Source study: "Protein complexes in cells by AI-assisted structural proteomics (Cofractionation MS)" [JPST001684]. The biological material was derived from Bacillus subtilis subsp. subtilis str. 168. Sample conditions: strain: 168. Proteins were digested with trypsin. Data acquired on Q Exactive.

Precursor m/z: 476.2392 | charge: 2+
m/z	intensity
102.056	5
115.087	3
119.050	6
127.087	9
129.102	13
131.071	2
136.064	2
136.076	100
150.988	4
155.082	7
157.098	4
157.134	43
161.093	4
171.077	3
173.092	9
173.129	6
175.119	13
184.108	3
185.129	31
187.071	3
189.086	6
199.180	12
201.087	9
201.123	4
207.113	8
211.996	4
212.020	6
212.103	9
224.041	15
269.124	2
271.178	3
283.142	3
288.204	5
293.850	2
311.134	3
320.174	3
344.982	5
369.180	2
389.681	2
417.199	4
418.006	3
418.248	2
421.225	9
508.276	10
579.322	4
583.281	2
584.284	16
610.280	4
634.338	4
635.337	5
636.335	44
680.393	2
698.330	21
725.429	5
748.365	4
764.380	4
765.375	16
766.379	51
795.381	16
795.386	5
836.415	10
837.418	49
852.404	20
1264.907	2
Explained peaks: nothing assigned
Proposed peptide: no peptide assigned